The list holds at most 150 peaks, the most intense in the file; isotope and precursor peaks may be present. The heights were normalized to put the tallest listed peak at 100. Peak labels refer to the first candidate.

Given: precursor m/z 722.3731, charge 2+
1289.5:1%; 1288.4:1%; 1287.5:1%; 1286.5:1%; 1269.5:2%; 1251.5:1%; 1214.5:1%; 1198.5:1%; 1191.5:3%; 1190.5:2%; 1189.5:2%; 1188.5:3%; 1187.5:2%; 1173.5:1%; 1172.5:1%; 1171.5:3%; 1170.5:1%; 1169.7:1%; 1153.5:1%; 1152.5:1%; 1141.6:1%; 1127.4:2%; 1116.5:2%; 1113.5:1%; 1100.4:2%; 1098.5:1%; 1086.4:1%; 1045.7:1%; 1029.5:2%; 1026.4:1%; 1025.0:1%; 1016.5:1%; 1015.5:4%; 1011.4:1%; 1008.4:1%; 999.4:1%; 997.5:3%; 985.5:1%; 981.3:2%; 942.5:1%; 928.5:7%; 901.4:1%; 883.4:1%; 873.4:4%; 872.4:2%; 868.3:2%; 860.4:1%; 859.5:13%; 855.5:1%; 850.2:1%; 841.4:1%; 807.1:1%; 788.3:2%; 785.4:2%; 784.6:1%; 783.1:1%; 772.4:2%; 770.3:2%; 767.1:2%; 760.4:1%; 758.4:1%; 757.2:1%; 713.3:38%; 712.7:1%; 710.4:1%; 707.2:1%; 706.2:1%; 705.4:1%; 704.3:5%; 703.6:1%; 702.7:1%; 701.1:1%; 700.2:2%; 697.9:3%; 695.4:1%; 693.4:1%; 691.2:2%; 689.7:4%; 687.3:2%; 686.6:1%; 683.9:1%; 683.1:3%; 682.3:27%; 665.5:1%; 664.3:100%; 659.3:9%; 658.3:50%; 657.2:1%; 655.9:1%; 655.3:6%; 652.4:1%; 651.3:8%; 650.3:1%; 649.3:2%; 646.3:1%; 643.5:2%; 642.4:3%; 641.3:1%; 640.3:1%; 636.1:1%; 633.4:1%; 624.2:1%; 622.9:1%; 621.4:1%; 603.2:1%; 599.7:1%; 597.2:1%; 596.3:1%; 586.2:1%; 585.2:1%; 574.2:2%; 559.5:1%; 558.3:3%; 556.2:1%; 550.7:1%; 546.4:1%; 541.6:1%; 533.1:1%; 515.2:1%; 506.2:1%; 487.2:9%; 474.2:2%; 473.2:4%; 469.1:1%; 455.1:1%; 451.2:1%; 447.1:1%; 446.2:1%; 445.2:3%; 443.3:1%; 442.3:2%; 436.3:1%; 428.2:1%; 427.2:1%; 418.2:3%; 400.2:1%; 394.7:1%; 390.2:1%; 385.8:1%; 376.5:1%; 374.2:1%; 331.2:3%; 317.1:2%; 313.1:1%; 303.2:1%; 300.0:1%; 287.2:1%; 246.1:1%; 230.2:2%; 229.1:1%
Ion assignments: b_1 331.2, b_2 418.2, y_4 445.2, y_4 M+1 446.2, b_3-H3PO4 487.2, y_5 558.3, y_6-NH3 642.4, y_6-NH3 M+1 643.5, prec-H2O^2 713.3, b_6-H3PO4 788.3, y_8 859.5, y_8 M+1 860.4, y_9-H3PO4 928.5, y_10-H3PO4 1015.5, y_10-H3PO4 M+1 1016.5, b_8-H3PO4 1029.5, b_10-H3PO4 1171.5, b_10-H3PO4 M+1 1172.5
Likeliest peptide: (+229.16)-TSS(+79.97)SITLQAAR (0.95)
Chemical formula: C54[13C]4H104N16[15N]O23P
Precursor mass error: -1.2 ppm
Intensity explained: 22%
Bond coverage: 5 of 10
Protein: Myosin light chain kinase, smooth muscle (MYLK, Q15746)
Location: 341-351
Taxon: Homo sapiens
Residues the ladder does not order: S4-T6, Q8-R11

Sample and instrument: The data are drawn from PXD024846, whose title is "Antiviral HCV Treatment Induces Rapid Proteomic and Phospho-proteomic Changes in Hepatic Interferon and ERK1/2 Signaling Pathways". Organism(s): Homo sapiens. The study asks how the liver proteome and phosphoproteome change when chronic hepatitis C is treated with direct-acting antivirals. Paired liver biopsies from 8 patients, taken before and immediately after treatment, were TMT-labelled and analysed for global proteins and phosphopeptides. Sample conditions: material: liver biopsy; clinical group: chronic hepatitis C virus infection; treatment: before and after direct-acting antiviral therapy mixed in TMT plex. Acquisition instrument: Orbitrap Fusion. Expect fragment mass errors of up to 0.5 m/z.